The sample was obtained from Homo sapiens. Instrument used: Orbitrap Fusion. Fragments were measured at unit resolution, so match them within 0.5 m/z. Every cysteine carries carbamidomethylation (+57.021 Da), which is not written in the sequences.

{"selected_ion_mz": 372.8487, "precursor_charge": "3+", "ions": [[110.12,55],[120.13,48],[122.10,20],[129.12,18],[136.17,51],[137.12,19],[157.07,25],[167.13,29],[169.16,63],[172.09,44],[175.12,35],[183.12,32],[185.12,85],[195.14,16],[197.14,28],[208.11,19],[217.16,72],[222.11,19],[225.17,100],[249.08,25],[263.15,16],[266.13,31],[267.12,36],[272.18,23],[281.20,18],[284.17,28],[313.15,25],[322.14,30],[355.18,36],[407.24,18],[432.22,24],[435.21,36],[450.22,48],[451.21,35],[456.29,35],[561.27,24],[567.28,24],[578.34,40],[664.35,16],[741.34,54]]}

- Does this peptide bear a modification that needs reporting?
  Yes, this peptide carries a heavy SILAC label on R8.

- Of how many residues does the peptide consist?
  Residue count: 8.

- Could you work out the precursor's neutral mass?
  It is 1115.524 Da, since (m/z − 1.00728) × 3 gives that value.

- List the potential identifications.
  MLMYQHQR(+10.01), 99%

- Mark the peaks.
  m/z 110.12: Imm-H
m/z 136.17: Imm-Y
m/z 157.07: y2++
m/z 167.13: y1-H2O
m/z 185.12: y1
m/z 217.16: a2
m/z 313.15: y2
m/z 432.22: y3-H2O
m/z 450.22: y3
m/z 561.27: y4-NH3
m/z 578.34: y4
m/z 741.34: y5

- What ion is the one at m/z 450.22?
  Peak at m/z 450.22, assigned y3: the last 3 residues (HQR), charge 1+.